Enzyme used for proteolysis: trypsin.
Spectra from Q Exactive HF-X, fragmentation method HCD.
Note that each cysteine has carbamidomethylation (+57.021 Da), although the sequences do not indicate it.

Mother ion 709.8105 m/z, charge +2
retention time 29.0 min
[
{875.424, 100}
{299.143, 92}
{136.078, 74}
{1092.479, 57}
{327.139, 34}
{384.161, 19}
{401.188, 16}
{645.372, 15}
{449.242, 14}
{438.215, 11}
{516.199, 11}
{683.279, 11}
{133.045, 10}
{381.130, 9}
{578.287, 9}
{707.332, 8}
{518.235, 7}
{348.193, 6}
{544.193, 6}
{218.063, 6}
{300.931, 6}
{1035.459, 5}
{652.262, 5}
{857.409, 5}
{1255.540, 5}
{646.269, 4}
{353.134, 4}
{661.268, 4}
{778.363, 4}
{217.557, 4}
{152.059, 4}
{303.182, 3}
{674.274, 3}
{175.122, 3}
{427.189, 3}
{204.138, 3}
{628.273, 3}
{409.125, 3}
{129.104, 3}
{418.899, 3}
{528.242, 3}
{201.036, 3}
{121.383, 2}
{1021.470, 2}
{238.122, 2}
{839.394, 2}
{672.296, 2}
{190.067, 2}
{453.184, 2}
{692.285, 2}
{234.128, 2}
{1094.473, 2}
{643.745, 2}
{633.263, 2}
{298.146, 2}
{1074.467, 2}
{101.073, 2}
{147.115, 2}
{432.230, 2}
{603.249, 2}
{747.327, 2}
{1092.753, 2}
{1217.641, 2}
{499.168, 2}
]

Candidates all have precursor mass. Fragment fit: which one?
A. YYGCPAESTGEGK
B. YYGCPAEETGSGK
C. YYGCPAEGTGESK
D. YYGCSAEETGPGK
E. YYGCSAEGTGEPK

Best fit: B
The b and y ions that match come to 14 for A, 16 for B, 13 for C, 11 for D and 10 for E.

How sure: 0.99
Annotation:
129.104: y1-H2O
133.045: imm(C(cam))
136.078: imm(Y)
147.115: y1
190.067: internal GC-CO
204.138: y2
218.063: internal GC
298.146: internal PAE
299.143: a2
327.139: b2
348.193: y4
381.130: internal YGC
384.161: b3
427.189: internal PAEE
438.215: y9++
449.242: y5
516.199: a4
518.235: y10++
544.193: b4
578.287: y6
628.273: y12++
707.332: y7
778.363: y8
857.409: y9-H2O
875.424: y9
1035.459: y10
1074.467: y11-H2O
1092.479: y11
1255.540: y12